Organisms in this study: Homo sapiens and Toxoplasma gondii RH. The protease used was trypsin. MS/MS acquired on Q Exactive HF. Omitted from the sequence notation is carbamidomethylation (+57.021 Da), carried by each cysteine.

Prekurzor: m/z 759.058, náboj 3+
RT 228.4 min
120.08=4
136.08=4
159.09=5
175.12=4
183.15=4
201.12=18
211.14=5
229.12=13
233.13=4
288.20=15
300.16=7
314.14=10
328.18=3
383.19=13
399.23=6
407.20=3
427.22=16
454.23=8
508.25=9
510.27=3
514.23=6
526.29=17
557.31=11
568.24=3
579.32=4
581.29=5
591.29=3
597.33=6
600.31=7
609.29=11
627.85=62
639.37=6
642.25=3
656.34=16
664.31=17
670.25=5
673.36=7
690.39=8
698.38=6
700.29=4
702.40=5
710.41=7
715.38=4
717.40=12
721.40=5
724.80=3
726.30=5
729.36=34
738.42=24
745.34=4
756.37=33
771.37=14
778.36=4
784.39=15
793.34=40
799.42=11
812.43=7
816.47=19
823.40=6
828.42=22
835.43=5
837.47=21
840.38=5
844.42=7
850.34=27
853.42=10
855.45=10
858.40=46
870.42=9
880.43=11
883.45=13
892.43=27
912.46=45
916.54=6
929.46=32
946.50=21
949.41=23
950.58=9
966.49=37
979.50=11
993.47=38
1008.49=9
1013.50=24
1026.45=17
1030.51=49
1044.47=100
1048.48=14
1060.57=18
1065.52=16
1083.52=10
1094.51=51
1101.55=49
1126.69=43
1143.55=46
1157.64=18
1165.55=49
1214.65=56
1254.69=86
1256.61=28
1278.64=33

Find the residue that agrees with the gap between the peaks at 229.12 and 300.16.
The separation is 71.04, consistent with alanine (A) at residue mass 71.04.

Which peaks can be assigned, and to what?
y1 +R	175.12
y2 +L	288.20
y5 +NDM[Oxidation]	664.31
y6 +E	793.34
y7 +V	892.43
y8 +T	993.47
y9 +T	1094.51
y10 +A	1165.55
y11 +L	1278.64
b2 +DL	229.12
b3 +A	300.16
y5-CH4SO	600.31
y6-CH4SO	729.36
y7-CH4SO	828.42
y9-CH4SO	1030.51
y10-CH4SO	1101.55
y11-CH4SO	1214.65
y17-NH3(2+)	929.46
b4-H2O	383.19
b5-H2O	454.23
b9-H2O	880.43
b10-H2O	979.50
a2	201.12
internal PTD	314.14
internal PTDL	427.22
internal PTDLV	526.29
internal PTDLVL	639.37

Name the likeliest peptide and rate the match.
DLATAPTDLVLATTVENDM[Oxidation]LR
ID confidence: 99%
Next best: none found

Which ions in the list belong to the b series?
b2 and b3.

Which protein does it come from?
ER membrane protein complex subunit 1 (BN1205_043540, B9QF45, Toxoplasma gondii), residues 426 to 446.

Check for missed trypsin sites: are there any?
Missed cleavages: none.